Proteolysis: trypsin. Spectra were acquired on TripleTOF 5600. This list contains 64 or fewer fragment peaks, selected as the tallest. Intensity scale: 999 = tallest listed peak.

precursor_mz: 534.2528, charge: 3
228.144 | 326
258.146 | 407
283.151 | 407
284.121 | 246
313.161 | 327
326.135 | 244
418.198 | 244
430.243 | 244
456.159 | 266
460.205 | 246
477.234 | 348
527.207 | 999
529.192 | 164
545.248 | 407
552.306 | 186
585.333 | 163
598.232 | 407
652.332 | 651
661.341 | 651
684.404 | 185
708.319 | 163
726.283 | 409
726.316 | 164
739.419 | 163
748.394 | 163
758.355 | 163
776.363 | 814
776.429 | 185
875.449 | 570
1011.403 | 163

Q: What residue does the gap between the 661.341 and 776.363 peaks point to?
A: The distance between the peaks is 115.022, which fits the residue mass of aspartate (D), 115.027.

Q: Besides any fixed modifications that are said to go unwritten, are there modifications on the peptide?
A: Yes, the following: carbamidomethylation on C4.

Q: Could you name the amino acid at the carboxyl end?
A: The residue is lysine (K).

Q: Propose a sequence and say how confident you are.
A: HGTC[Carbamidomethyl]AAQVDALNSEK
Conf.: 0.99

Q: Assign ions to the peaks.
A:
| m/z | ion |
|---|---|
| 258.146 | y2-H2O |
| 456.159 | b4 |
| 460.205 | y4-NH3 |
| 477.234 | y4 |
| 527.207 | b5 |
| 598.232 | b6 |
| 661.341 | y6 |
| 726.283 | b7 |
| 758.355 | y7-H2O |
| 776.363 | y7 |
| 875.449 | y8 |
| 1011.403 | b10 |